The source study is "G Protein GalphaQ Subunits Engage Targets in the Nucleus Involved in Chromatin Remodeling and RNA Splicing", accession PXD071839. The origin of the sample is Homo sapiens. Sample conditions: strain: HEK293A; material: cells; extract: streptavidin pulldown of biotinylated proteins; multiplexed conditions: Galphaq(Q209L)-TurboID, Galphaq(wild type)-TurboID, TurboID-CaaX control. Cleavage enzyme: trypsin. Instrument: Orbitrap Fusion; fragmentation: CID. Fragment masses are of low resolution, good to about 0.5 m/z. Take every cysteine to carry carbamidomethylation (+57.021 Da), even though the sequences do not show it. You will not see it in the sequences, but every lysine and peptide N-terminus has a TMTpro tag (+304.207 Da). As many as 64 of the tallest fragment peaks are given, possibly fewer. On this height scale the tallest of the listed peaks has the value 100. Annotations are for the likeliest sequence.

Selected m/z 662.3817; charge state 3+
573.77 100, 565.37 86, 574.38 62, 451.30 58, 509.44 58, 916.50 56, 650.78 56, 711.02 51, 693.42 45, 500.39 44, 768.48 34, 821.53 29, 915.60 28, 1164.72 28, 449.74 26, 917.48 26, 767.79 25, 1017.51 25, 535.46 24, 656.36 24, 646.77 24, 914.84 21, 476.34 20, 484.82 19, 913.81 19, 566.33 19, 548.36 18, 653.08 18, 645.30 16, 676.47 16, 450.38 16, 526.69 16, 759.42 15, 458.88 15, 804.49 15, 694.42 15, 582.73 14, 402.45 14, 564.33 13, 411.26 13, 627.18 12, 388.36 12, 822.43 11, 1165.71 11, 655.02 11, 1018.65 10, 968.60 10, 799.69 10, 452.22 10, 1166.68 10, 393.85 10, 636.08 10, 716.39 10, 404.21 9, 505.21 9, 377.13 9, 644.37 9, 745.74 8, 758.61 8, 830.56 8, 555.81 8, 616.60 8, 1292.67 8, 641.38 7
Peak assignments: 451.30: y1, 565.37: y2, 693.42: y3, 821.53: y4, 411.26: y4++, 968.60: y5, 484.82: y5++, 535.46: y6++, 404.21: b1, 548.36: b3, 645.30: b4, 716.39: b5, 916.50: b7, 458.88: b7++, 1017.51: b8, 509.44: b8++, 1164.72: b9, 582.73: b9++, 1292.67: b10, 646.77: b10++, 711.02: b11++, 804.49: y4-NH3, 449.74: b7-H2O++, 500.39: b8-H2O++, 573.77: b9-H2O++, 656.36: precursor-H2O+++, 452.22: y1 M+1, 566.33: y2 M+1, 694.42: y3 M+1, 822.43: y4 M+1, 917.48: b7 M+1, 1018.65: b8 M+1, 1165.71: b9 M+1
Proposed peptide: VGSPATVTFQQNK (confident, 99%)
Formula: C76[13C]14H147N19[15N]4O26
Calculated mass: 1984.1239 Da
Mass error: -0.3 ppm
Share of listed intensity explained: 64%
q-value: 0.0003
Protein's organism: Homo sapiens
Measured neutral mass: 1984.123 Da
Stretches of unproven order: G2-S3, T6-V7